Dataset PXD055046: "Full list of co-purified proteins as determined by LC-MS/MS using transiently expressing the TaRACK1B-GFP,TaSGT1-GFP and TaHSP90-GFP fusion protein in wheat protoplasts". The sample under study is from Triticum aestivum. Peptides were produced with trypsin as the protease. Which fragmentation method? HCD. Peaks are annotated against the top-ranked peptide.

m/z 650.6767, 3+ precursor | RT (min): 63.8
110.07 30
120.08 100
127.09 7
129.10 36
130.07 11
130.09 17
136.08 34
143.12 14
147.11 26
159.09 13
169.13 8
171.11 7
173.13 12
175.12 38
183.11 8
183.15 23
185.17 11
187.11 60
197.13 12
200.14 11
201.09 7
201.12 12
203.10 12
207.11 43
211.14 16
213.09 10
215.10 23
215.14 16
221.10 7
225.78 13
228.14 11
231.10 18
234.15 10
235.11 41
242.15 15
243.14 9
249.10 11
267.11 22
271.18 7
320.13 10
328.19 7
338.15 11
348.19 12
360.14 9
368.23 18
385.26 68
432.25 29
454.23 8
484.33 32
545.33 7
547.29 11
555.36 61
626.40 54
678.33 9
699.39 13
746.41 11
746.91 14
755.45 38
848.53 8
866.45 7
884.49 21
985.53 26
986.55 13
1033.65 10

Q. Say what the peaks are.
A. imm. F (120.08) | AV-CO internal (143.12) | VP-CO internal (169.13) | AV internal (171.11) | TV-CO internal (173.13) | y1 (175.12) | TV-H2O internal (183.11) | PL-CO internal (183.15) | VP internal (197.13) | EA internal (201.09) | TV internal (201.12) | TE-CO internal (203.10) | a2 (207.11) | PL internal (211.14) | TE-H2O internal (213.09) | TE internal (231.10) | b2 (235.11) | LQ internal (242.15) | y2-NH3 (271.18) | b3 (348.19) | TEE internal (360.14) | y3-NH3 (368.23) | y3 (385.26) | y4 (484.33) | b5 (547.29) | y5 (555.36) | y6 (626.40) | b6 (678.33) | y7 (755.45) | y8 (884.49) | y9 (985.53)

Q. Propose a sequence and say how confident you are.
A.
1) SFLQAMSTVTEEAAVPLR (highly likely, 90%)

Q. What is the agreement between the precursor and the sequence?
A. Calculation gives m/z 650.6715, hence an error of +7.9 ppm.

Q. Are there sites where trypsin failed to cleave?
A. Missed sites: 0.

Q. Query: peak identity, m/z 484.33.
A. That's y4 at m/z 484.33, in other words the last 4 residues (VPLR), charge 1+.